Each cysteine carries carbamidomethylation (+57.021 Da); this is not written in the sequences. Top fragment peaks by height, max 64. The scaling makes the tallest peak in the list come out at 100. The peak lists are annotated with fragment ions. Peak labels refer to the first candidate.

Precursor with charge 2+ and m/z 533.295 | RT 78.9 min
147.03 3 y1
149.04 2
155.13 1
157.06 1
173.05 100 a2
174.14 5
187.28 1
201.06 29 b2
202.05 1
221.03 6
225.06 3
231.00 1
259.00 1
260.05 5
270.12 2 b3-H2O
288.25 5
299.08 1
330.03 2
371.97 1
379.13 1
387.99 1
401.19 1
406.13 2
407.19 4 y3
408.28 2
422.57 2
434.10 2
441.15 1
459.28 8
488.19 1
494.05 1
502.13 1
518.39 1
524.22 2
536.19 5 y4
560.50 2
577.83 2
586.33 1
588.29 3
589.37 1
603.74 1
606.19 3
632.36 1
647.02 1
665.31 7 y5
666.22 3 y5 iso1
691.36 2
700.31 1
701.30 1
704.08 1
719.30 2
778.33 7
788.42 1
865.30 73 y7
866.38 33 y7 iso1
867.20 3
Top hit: TVSLEEFLK
Match confidence: confident, 99%
PTMs: none; Intensity explained: 72%; Bonds covered: 5 of 8; Source protein: Uncharacterized protein (HMPREF0389_01339, D6GTA1); Location: 154-162; Protein's organism: Filifactor alocis

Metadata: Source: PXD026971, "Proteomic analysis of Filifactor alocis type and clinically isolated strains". The biological source of the sample is Filifactor alocis. Protein digestion was performed with trypsin. Spectra were acquired by HCD fragmentation; the instrument was Orbitrap Fusion. MS2 resolution: low (0.5 m/z tolerance).